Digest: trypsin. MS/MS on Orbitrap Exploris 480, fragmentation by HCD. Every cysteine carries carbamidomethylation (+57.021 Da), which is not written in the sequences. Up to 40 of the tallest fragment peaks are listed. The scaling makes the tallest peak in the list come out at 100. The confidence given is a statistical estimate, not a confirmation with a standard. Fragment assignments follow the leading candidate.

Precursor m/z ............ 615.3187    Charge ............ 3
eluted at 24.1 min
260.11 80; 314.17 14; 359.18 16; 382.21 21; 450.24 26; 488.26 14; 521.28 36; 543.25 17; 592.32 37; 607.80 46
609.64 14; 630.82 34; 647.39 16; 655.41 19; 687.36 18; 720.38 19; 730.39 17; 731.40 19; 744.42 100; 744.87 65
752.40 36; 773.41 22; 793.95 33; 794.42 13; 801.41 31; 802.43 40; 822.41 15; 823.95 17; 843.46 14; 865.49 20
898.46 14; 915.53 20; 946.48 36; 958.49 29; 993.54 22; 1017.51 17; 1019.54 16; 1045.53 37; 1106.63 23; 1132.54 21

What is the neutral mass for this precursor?
Take the m/z, subtract 1.00728, multiply what remains by 3, and you get 1842.934 Da.

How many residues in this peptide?
It has 17 residues.

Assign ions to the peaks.
450.24 y(4), 521.28 y(5) +A, 592.32 y(6) +A, 720.38 y(7) +Q, 946.48 y(9) +PE, 1017.51 y(10) +A, 1132.54 y(11) +D, 630.82 y(12)++ +K, 744.87 y(14)++ +PM, 801.41 y(15)++ +L, 898.46 b(8), 609.64 parent-NH3+++

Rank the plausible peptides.
IELPMKDAPEQAAGAFR
How sure: confident, 99%
Another precursor seems to contribute: WSDIELHFGK [z=2] - 488.26 y(4), 730.39 y(6), 958.49 y(8), 1045.53 y(9)